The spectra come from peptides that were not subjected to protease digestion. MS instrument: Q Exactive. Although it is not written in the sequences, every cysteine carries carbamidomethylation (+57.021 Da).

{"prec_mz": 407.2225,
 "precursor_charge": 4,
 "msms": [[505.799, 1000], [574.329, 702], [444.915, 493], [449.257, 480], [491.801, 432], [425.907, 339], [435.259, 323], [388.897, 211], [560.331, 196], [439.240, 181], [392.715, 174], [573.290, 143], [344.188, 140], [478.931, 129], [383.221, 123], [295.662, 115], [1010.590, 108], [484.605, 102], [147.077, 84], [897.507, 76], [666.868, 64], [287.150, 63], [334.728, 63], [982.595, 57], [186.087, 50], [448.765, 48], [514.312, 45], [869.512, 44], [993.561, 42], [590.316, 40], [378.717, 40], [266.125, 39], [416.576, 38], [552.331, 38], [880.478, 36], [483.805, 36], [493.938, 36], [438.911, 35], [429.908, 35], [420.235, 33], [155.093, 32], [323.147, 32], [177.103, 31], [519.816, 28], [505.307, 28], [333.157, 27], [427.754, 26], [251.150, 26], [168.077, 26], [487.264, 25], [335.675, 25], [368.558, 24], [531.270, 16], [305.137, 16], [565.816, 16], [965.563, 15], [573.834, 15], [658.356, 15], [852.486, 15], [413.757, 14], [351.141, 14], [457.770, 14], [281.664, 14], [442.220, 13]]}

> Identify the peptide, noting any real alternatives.
RRYNPPIIHQGFQ
Probability correct: 99%

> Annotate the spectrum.
505.799 (b(8)^2); 574.329 (b(9)^2); 444.915 (b(11)^3); 449.257 (b(7)^2); 425.907 (b(10)^3); 392.715 (b(6)^2); 573.290 (b(4)-17); 344.188 (b(5)^2); 383.221 (b(9)^3); 295.662 (b(4)^2); 1010.590 (b(8)); 147.077 (y(1)); 897.507 (b(7)); 666.868 (b(11)^2); 287.150 (b(4)-17^2); 982.595 (a(8)); 186.087 (internal QG); 869.512 (a(7)); 993.561 (b(8)-17); 590.316 (b(4)); 266.125 (internal HQ); 880.478 (b(7)-17); 493.938 (b(12)^3); 323.147 (internal HQG); 333.157 (y(3)-18); 251.150 (internal IH); 335.675 (b(5)-17^2); 531.270 (internal RYNP); 565.816 (b(9)-17^2); 658.356 (b(11)-17^2)